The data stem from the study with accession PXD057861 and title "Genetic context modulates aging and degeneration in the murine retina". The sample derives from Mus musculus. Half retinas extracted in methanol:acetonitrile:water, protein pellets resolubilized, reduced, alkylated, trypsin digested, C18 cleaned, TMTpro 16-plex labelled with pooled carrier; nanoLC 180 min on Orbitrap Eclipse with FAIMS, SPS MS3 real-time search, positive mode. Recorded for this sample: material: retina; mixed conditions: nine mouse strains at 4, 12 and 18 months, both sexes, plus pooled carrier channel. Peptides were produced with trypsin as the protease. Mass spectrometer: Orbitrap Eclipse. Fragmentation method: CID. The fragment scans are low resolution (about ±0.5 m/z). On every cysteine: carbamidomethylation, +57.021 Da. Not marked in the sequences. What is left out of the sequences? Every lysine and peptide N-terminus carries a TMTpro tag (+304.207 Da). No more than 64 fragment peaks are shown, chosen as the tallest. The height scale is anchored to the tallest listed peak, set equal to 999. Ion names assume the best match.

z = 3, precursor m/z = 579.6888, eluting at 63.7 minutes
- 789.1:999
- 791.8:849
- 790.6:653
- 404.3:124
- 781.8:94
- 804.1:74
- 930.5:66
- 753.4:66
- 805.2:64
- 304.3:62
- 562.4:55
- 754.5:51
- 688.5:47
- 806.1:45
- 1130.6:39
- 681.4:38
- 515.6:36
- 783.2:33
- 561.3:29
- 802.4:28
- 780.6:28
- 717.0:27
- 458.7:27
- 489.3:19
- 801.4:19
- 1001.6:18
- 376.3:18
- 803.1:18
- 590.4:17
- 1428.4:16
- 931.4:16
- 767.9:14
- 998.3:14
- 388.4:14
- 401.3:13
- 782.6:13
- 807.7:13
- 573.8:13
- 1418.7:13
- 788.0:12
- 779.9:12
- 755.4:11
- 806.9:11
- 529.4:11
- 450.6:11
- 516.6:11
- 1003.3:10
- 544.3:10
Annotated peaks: 304.3 (y2++), 376.3 (b1+), 404.3 (y4++), 681.4 (y9++), 688.5 (b4+), 781.8 (b9++), 930.5 (b6+), 931.4 (b6+ 13C), 1001.6 (b7+), 1130.6 (b8+)
What it could be:
1. ALAQLEAEKR [0.99]
Formula: C64[13C]14H135N17[15N]4O22 | Calculated mass: 1736.0442 Da | Precursor error: +0.2 ppm | Matched intensity: 13% | Backbone bonds with an ion: 6 of 9 | Protein match: Rootletin (Crocc, Q8CJ40) | Observed mass: 1736.045 Da